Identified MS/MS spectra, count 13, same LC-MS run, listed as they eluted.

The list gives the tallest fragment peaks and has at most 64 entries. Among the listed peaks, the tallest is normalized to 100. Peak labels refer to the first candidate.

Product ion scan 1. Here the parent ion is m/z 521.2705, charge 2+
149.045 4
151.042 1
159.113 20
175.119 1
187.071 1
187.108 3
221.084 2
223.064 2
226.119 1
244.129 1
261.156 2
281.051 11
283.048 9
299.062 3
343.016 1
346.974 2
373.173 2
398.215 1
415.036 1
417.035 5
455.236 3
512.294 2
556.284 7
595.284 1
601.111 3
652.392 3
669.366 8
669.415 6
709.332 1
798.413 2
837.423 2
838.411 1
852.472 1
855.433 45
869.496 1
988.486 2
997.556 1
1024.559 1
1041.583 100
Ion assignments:
ion	m/z
y2	261.16
y3	398.22
y4	455.24
y5	556.28
y6	669.37
y7	798.41
y8	855.43
b2	187.11
b3	244.13
b4	373.17
y8-H2O	837.42
y8-NH3	838.41
b3-H2O	226.12
a2	159.11
Assignment: SVGEITGHNK
Probability correct: 99%
Close rivals: -
Modifications: none
Cleavages seen: 7 of 9
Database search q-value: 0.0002
Protein match: WD repeat-containing protein 1 (WDR1, O75083)
Location: 138-147
Residues the ladder does not order: S1-V2, N9-K10

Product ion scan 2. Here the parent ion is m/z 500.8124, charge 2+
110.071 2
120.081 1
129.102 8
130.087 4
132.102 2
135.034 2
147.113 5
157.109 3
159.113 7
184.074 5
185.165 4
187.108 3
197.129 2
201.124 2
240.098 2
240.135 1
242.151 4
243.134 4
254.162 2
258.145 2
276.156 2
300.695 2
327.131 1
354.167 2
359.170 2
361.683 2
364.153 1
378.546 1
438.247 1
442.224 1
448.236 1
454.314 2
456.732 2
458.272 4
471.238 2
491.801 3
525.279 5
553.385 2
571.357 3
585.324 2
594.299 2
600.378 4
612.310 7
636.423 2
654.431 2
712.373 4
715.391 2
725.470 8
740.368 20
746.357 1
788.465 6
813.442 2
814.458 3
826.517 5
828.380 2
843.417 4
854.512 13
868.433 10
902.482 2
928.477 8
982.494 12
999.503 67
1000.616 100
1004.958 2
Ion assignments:
ion	m/z
y1	147.11
y2	276.16
y4	448.24
b4	454.31
b5	553.39
b6	654.43
b7	725.47
b8	854.51
y1-H2O	129.10
y1-NH3	130.09
y2-H2O	258.15
b6-H2O	636.42
a8	826.52
parent-H2O 2+	491.80
parent	1000.62
Assignment: RVVVVTAEK
Probability correct: 90%
Close rivals: -
Modifications: none
Cleavages seen: 5 of 8
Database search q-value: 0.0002
Protein match: Serine/threonine-protein phosphatase CPPED1 (CPPED1, Q9BRF8)
Location: 279-287
Residues the ladder does not order: R1-V4

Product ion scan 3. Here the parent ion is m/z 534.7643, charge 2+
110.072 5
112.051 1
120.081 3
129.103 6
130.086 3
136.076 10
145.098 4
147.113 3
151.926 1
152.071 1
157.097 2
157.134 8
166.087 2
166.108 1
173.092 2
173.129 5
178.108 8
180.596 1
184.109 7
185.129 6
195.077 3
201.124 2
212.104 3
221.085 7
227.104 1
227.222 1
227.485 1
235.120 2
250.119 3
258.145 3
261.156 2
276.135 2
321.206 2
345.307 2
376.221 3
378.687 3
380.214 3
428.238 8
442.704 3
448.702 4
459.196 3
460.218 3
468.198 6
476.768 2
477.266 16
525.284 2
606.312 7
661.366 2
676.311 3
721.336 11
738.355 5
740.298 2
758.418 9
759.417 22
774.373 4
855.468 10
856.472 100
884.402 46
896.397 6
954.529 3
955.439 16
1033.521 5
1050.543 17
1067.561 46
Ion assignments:
ion	m/z
y1	147.11
y3	376.22
y4	477.27
y5	606.31
y6	721.34
y7	884.40
y7 2+	442.70
y8	955.44
b2	185.13
y1-H2O	129.10
y1-NH3	130.09
y2-NH3	258.15
a2	157.13
imm(Y)	136.08
Assignment: LAYDETTQK
Probability correct: 99%
Close rivals: -
Modifications: none
Cleavages seen: 7 of 8
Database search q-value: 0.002
Protein match: Inactive dipeptidyl peptidase 10 (DPP10, Q8N608)
Location: 429-437
Residues the ladder does not order: T7-Q8

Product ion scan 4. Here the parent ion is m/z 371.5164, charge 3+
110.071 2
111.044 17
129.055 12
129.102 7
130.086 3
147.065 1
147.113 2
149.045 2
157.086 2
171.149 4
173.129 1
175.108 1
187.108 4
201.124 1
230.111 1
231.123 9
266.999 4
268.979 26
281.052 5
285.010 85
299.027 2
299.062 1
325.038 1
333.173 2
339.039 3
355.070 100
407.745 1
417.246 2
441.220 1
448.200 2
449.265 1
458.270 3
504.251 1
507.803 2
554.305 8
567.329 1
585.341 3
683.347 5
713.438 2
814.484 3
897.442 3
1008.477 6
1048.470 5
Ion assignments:
ion	m/z
y3	417.25
y4	554.31
y5	683.35
y7	897.44
y5-H2O 2+	333.17
y8-NH3	1008.48
y8-H2O 2+	504.25
imm(H)	110.07
Assignment: SQDVEHERL
Probability correct: 90%
Close rivals: -
Modifications: none
Cleavages seen: 4 of 8
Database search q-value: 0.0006
Protein match: Dual specificity protein kinase CLK1 (CLK1, P49759)
Location: 442-450
Residues the ladder does not order: S1-Q2, D3-V4, E7-L9

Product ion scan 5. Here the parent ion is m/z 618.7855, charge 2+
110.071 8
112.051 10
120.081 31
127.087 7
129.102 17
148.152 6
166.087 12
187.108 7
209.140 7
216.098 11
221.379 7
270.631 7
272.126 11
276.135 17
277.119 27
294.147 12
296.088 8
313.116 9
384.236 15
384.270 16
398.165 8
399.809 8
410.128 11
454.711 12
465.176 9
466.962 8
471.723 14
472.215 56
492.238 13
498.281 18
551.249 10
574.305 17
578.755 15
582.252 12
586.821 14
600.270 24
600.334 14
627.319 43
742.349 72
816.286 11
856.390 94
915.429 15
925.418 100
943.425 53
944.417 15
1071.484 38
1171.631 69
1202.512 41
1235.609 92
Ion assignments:
ion	m/z
y1	166.09
y2	294.15
b3	384.24
b4	498.28
b5	627.32
b6	742.35
b7	856.39
b8	943.43
b8 2+	472.22
b9	1071.48
y2-H2O	276.14
y2-NH3	277.12
b8-H2O	925.42
a8	915.43
int. SQ	216.10
imm(F)	120.08
Assignment: RINNEDNSQF
Probability correct: 99%
Close rivals: -
Modifications: none
Cleavages seen: 7 of 9
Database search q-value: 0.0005
Protein match: Serine/threonine-protein kinase tousled-like 1 (TLK1, Q9UKI8)
Location: 437-446
Residues the ladder does not order: R1-N3

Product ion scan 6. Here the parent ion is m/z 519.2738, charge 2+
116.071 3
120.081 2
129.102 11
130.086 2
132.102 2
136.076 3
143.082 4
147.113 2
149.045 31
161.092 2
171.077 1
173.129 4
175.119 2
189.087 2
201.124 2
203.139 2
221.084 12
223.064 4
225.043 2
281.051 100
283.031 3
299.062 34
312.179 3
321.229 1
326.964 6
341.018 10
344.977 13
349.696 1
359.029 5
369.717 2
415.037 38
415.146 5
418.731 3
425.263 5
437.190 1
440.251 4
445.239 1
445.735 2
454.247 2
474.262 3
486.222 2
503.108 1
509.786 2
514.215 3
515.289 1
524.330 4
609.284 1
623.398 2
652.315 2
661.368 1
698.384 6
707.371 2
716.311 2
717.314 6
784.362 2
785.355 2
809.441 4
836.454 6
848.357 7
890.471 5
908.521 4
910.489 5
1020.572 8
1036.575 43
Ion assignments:
ion	m/z
y1	175.12
y2	312.18
y3	425.26
y4	524.33
y5	623.40
y6 2+	369.72
b4	415.15
b5	514.22
a5	486.22
Assignment: [Gln->pyro-Glu]-QTSDVVIHR
Probability correct: 90%
Close rivals: -
Modifications: cyclisation to pyroglutamate on the N-terminus
Cleavages seen: 6 of 8
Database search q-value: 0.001
Protein match: Membrane-associated guanylate kinase, WW and PDZ domain-containing protein 2 (MAGI2, Q86UL8)
Location: 917-925
Residues the ladder does not order: Q1-S3

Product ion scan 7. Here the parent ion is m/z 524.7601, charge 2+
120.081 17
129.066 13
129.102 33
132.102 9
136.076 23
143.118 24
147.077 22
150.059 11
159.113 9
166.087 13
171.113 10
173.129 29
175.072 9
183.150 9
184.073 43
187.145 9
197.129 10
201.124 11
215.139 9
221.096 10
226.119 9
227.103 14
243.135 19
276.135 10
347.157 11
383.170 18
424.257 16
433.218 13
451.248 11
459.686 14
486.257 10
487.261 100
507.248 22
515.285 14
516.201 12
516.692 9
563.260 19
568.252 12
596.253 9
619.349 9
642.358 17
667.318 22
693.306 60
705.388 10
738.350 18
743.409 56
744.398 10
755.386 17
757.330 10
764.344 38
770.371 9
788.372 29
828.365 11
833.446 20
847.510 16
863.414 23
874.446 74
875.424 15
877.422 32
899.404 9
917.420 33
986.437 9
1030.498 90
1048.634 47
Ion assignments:
ion	m/z
y1	132.10
y4	486.26
y5	642.36
y6	743.41
y7	874.45
b2	175.07
b5	563.26
b7	788.37
b8	917.42
y2-H2O	243.14
b8-H2O	899.40
a2	147.08
Assignment: SSMTRPQEL
Probability correct: 99%
Close rivals: -
Modifications: none
Cleavages seen: 6 of 8
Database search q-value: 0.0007
Protein match: Protein SON (SON, P18583)
Location: 353-361
Residues the ladder does not order: P6-Q7

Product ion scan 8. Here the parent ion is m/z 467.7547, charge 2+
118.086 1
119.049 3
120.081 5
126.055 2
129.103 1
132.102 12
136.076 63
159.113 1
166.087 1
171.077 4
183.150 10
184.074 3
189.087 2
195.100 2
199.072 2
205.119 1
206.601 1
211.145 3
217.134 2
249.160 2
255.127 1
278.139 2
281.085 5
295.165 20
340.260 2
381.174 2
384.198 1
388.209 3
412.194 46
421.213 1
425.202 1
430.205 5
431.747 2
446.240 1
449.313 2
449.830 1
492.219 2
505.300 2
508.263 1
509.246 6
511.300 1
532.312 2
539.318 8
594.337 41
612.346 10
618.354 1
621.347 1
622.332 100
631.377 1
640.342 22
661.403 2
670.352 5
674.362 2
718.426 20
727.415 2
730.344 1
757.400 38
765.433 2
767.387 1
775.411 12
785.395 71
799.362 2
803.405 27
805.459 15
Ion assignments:
ion	m/z
y1	132.10
y2	295.17
y4	505.30
y5	661.40
y6	718.43
y7	805.46
b4	430.21
b6	640.34
b7	803.41
b2-H2O	199.07
b4-H2O	412.19
b4-H2O 2+	206.60
b5-H2O	509.25
b5-H2O 2+	255.13
b6-H2O	622.33
b7-H2O	785.40
a2	189.09
a6	612.35
a7	775.41
int. PL-CO	183.15
int. PL	211.15
imm(Y)	136.08
Assignment: ESGRPLYL
Probability correct: 99%
Close rivals: -
Modifications: none
Cleavages seen: 6 of 7
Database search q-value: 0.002
Protein match: Telomerase protein component 1 (TEP1, Q99973)
Location: 1358-1365
Residues the ladder does not order: P5-L6

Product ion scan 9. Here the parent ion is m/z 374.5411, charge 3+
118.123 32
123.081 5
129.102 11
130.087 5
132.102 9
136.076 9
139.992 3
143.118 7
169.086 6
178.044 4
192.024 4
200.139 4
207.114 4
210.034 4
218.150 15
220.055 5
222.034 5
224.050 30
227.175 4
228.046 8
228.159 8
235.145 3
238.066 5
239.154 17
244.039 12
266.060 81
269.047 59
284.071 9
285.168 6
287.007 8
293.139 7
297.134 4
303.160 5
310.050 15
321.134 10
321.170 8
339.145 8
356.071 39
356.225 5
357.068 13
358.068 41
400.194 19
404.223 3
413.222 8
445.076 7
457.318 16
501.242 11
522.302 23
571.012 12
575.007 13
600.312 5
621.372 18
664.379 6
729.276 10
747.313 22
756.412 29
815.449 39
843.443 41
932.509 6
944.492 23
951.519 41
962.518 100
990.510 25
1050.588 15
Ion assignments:
ion	m/z
y1	132.10
y4	522.30
y5	621.37
b2	285.17
b3	400.19
b4	501.24
b5	600.31
b6	756.41
b7	843.44
b8	990.51
b7-H2O 2+	413.22
a7	815.45
a8	962.52
Assignment: RQDTVRSFL
Probability correct: 99%
Close rivals: -
Modifications: none
Cleavages seen: 7 of 8
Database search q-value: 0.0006
Protein match: Tubulin-folding cofactor B (TBCB, Q99426)
Location: 117-125
Residues the ladder does not order: R1-Q2

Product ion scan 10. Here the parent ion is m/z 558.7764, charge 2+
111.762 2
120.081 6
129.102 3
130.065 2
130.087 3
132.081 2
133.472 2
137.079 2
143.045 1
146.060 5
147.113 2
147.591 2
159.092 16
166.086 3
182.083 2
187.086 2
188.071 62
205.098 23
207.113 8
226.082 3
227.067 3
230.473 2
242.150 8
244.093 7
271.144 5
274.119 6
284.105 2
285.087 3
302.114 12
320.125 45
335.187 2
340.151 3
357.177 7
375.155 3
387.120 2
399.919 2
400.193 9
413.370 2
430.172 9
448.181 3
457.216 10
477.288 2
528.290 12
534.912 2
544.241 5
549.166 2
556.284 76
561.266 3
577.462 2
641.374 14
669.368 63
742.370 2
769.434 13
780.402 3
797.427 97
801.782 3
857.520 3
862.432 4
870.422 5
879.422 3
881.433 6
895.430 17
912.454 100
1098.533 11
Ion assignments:
ion	m/z
y1	205.10
y2	320.13
y3	448.18
y4	561.27
b3	400.19
b4	457.22
b5	556.28
b6	669.37
b6 2+	335.19
b7	797.43
b8	912.45
y1-H2O	187.09
y2-H2O	302.11
y3-H2O	430.17
y4-NH3	544.24
b7-NH3	780.40
b8-NH3	895.43
a5	528.29
a6	641.37
a7	769.43
int. LQ	242.15
int. QD	244.09
int. LQD	357.18
imm(W)	159.09
Assignment: RQDGVLQDW
Probability correct: 99%
Close rivals: -
Modifications: none
Cleavages seen: 6 of 8
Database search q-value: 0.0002
Protein match: Cleavage and polyadenylation specificity factor subunit 5 (NUDT21, O43809)
Location: 131-139
Residues the ladder does not order: R1-D3

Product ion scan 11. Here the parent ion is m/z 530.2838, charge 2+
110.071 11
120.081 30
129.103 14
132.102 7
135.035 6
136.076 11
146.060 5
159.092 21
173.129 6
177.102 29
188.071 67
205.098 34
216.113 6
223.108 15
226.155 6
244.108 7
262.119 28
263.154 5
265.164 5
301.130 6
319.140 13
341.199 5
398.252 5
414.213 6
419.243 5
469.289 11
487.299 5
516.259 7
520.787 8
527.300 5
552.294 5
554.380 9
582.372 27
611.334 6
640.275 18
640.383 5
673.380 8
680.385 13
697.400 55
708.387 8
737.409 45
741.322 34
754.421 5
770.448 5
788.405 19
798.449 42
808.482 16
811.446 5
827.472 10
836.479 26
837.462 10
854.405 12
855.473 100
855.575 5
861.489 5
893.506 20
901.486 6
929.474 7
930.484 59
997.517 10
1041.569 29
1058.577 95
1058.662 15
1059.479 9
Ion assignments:
ion	m/z
y1	205.10
y2	262.12
b3	398.25
b4	469.29
b5	582.37
b6	697.40
b7	798.45
b8	855.47
y2-H2O	244.11
b8-H2O	837.46
a5	554.38
a7	770.45
a8	827.47
imm(W)	159.09
Assignment: RLQALDTGW
Probability correct: 99%
Close rivals: -
Modifications: none
Cleavages seen: 6 of 8
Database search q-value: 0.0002
Protein match: Spectrin beta chain, non-erythrocytic 1 (SPTBN1, Q01082)
Location: 1143-1151
Residues the ladder does not order: R1-Q3

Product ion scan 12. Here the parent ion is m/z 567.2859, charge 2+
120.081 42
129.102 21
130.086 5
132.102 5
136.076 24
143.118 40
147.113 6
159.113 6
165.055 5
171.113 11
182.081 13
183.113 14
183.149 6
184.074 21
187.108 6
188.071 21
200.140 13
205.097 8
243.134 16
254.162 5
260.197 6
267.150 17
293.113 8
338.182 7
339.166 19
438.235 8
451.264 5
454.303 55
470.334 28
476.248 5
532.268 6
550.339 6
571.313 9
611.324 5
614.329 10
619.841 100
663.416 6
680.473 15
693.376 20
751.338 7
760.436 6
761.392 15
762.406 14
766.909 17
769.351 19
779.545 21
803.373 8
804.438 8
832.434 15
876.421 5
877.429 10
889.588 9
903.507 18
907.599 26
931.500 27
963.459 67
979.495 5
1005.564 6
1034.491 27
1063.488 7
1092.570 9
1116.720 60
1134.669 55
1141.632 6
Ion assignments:
ion	m/z
y1	182.08
y2	338.18
y3	451.26
y4	614.33
y5	761.39
y6	876.42
y7	963.46
y8	1034.49
b2	171.11
a2	143.12
imm(F)	120.08
imm(Y)	136.08
Assignment: VASDFYLRY
Probability correct: 99%
Close rivals: -
Modifications: none
Cleavages seen: 8 of 8
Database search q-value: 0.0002
Protein match: Protein mago nashi homolog 2 (MAGOHB, Q96A72)
Location: 3-11
Residues the ladder does not order: none

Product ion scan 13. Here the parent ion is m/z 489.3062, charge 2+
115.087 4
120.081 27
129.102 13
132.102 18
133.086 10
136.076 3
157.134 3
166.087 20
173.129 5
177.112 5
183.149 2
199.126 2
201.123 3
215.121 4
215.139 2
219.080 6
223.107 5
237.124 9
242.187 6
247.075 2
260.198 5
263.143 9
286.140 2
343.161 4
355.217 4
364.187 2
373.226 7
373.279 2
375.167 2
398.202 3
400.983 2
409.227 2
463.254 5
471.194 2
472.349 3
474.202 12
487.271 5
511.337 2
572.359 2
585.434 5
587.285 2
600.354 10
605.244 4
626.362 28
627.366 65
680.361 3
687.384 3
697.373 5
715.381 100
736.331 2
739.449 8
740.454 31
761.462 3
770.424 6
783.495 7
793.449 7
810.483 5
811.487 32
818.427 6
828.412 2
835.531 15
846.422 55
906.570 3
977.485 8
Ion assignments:
ion	m/z
y1	132.10
y2	260.20
y3	373.28
y4	472.35
y5	585.43
y7	835.53
y8	906.57
b4-H2O	375.17
a2	115.09
imm(Y)	136.08
Assignment: AASYIVLKL
Probability correct: 90%
Close rivals: -
Modifications: none
Cleavages seen: 7 of 8
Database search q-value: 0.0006
Protein match: Retrotransposon Gag-like protein 3 (RTL3, Q8N8U3)
Location: 6-14
Residues the ladder does not order: S3-Y4
Further peaks fit a co-eluting peptide: KLMGGLDML, charge 2, m/z 489.26; its peaks: b2 242.19, y2 263.14, b3 373.23, b5 487.27, b6 600.35, b7 715.38, b8 846.42

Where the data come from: The sample was sourced from Homo sapiens. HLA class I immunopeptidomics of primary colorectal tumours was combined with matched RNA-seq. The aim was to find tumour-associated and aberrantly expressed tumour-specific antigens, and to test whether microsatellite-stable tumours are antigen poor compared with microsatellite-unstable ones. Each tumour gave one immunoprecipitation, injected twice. The sample: material: primary tumor tissue (colon); clinical group: gastrointestinal stromal tumor; extract: HLA class I peptides (W6/32 immunoprecipitation). The peptides went into the measurement without being digested by a protease. Run on Orbitrap Ascend.